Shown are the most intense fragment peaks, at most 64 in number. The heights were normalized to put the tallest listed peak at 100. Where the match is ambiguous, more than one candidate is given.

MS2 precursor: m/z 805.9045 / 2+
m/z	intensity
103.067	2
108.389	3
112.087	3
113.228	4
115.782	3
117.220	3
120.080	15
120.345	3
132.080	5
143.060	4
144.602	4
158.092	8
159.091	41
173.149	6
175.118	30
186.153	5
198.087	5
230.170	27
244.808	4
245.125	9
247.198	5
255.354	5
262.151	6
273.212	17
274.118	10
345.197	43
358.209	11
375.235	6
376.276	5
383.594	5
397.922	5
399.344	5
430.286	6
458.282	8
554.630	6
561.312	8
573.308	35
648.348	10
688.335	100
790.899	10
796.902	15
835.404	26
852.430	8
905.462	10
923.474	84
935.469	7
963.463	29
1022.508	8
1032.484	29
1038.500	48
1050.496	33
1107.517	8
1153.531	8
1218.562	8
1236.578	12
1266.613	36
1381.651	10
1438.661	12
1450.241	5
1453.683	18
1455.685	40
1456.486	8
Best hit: (tmt)-DLDDFQSWLSR
Estimated probability: 99%
Not ruled out: none
Modified residues: a TMT 6/10/11-plex tag on the N-terminus; Monoisotopic mass: 1609.7939 Da; Explained intensity: 76%; Backbone bonds with an ion: 10 of 10; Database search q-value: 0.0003; Source protein: Spectrin beta chain (SPTBN1, A0A8C0T149); Position in protein: 1070-1080; Species: Canis lupus; Measured neutral mass: 1609.794 Da
Fragment annotation:
Imm-R-17: 112.09
Imm-F: 120.08
y1-17: 158.09
Imm-W: 159.09
y1: 175.12
cleaved tag: 230.17
y2-17: 245.13
y2: 262.15
SW internal: 274.12
b1: 345.20
y3-17: 358.21
y3: 375.24
a2: 430.29
b2: 458.28
y4: 561.31
b3: 573.31
y5: 648.35
b4: 688.34
prec-18^2+: 796.90
b5: 835.40
y7-18: 905.46
y7: 923.47
a6: 935.47
b6: 963.46
b7-18: 1032.48
y8: 1038.50
b7: 1050.50
y9: 1153.53
b8-18: 1218.56
b8: 1236.58
y10: 1266.61

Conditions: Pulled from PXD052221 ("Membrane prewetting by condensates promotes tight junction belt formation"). Species sampled: Canis lupus familiaris. Sample conditions: strain: MDCK-II. Protease: trypsin. The instrument used was Orbitrap Fusion Lumos.